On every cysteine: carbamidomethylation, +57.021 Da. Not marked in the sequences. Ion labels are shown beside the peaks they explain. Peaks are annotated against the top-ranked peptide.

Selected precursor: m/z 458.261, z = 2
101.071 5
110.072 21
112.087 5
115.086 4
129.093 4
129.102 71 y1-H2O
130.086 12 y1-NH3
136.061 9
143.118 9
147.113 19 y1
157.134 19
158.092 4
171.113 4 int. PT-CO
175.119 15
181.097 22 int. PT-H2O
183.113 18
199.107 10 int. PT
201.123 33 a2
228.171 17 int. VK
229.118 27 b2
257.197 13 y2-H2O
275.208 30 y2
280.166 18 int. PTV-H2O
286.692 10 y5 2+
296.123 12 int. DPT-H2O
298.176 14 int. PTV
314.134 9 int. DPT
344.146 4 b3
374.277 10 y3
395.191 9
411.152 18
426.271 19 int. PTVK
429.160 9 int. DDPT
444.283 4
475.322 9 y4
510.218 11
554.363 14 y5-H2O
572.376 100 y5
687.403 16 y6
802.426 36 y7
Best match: IDDPTVKK
Match confidence: firm, 99%
Alternative assignments: none
Modifications: none | Theoretical neutral mass: 914.5073 Da | Matched intensity: 78% | Residues the ladder does not order: none

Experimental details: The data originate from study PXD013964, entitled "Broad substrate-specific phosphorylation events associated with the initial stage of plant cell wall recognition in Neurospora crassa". The sample is from Neurospora crassa. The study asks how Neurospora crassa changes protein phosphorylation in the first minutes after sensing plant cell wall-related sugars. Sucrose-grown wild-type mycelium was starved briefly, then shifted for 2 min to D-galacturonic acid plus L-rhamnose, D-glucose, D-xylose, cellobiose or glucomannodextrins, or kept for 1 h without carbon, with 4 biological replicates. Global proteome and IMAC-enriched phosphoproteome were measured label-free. The sample: strain: FGSC 2489; genotype: wild type; medium: Vogel's salts, pre-grown on 2% sucrose; treatment: glucomannodextrins; dose: 2 mM; time: 2 minute. The proteins were cleaved with trypsin. Instrument | Q Exactive.